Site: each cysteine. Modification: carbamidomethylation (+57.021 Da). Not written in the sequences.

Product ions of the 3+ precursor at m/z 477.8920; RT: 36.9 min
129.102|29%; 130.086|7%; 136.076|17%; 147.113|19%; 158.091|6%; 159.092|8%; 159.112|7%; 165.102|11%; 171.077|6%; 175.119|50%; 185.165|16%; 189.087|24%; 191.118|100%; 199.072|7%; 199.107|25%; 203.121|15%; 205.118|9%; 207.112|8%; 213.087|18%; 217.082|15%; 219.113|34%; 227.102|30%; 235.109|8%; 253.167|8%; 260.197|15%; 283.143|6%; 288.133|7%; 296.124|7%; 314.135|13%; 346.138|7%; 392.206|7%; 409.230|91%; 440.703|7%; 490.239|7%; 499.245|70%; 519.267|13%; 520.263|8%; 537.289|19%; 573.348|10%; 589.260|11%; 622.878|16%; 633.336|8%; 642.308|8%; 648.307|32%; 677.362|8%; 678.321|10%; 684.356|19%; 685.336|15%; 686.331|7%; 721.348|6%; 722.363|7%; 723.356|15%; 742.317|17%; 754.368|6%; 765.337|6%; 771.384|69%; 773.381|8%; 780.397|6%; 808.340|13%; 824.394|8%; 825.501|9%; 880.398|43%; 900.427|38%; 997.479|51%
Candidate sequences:
  AFSEPESFQPHR: 0.99
PTMs: none
Bonds covered: 8 of 11
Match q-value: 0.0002
Protein's organism: Homo sapiens
Observed mass: 1430.654 Da
Peptide ends: one end was not made by the enzyme
Order not shown by the fragments: A1-F2, S3-E4, P10-H11
Labelled peaks:
129.102|29% = n/a; 130.086|7% = n/a; 136.076|17% = n/a; 147.113|19% = n/a; 158.091|6% = y1-NH3; 159.092|8% = n/a; 159.112|7% = n/a; 165.102|11% = n/a; 171.077|6% = n/a; 175.119|50% = y1; 185.165|16% = n/a; 189.087|24% = int. SE-CO; 191.118|100% = a2; 199.072|7% = int. SE-H2O; 199.107|25% = int. EP-CO; 203.121|15% = n/a; 205.118|9% = y3 2+; 207.112|8% = int. FS-CO; 213.087|18% = n/a; 217.082|15% = int. SE; 219.113|34% = b2; 227.102|30% = int. EP; 235.109|8% = int. FS; 253.167|8% = n/a; 260.197|15% = n/a; 283.143|6% = n/a; 288.133|7% = b3-H2O; 296.124|7% = int. SEP-H2O; 314.135|13% = int. SEP; 346.138|7% = n/a; 392.206|7% = y3-NH3; 409.230|91% = y3; 440.703|7% = n/a; 490.239|7% = y8-H2O 2+; 499.245|70% = y8 2+; 519.267|13% = n/a; 520.263|8% = y4-NH3; 537.289|19% = y4; 573.348|10% = n/a; 589.260|11% = int. PESFQ; 622.878|16% = n/a; 633.336|8% = n/a; 642.308|8% = n/a; 648.307|32% = n/a; 677.362|8% = n/a; 678.321|10% = n/a; 684.356|19% = y5; 685.336|15% = n/a; 686.331|7% = n/a; 721.348|6% = n/a; 722.363|7% = n/a; 723.356|15% = n/a; 742.317|17% = n/a; 754.368|6% = y6-NH3; 765.337|6% = n/a; 771.384|69% = y6; 773.381|8% = n/a; 780.397|6% = n/a; 808.340|13% = n/a; 824.394|8% = n/a; 825.501|9% = n/a; 880.398|43% = n/a; 900.427|38% = y7; 997.479|51% = y8

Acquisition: Material from Homo sapiens was analysed. Sample conditions: material: retinal pigment epithelium, organelle-enriched fraction; clinical group: early AMD (Minnesota Grading System stage 2). For digestion, trypsin was used. The spectra were recorded on Orbitrap Fusion Lumos.